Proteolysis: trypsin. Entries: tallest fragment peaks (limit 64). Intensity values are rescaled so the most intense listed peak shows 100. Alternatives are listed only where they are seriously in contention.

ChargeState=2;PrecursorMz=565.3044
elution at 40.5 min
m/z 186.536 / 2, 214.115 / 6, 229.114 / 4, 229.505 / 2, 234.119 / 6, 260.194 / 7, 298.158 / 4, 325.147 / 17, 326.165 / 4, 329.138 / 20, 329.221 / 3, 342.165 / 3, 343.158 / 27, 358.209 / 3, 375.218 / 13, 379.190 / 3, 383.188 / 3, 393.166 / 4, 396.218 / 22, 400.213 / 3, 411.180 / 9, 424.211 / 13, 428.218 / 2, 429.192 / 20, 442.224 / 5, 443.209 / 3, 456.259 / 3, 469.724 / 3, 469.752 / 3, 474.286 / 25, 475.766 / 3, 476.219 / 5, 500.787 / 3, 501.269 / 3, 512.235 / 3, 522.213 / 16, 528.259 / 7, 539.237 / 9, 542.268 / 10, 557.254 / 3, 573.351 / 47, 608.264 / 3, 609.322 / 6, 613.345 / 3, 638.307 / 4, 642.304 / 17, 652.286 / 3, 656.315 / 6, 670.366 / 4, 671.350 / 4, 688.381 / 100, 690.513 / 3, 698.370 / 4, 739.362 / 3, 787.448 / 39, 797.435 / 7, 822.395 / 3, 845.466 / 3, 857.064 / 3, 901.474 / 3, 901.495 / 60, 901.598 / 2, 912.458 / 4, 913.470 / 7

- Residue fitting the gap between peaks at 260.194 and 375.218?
  The gap comes to 115.024. The residue that fits is aspartate (D), residue mass 115.027.

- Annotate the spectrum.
  y2+ = 260.194, y3+ = 375.218, y4+ = 474.286, y5+ = 573.351, y6+ = 688.381, y7+ = 787.448, y8+ = 901.495, y9++ = 500.787, b2+ = 229.114, b3+ = 343.158, b4+ = 442.224, b5+ = 557.254, b6+ = 656.315, y6-H2O+ = 670.366, y6-NH3+ = 671.350, b3-H2O+ = 325.147, b4-H2O+ = 424.211, b5-H2O+ = 539.237, b6-H2O+ = 638.307, int VN = 214.115, int DVVD = 429.192

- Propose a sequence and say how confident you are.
  EVNVDVVDIK
ID confidence: 99%
Competing matches: -

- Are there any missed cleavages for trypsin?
  No missed cleavages.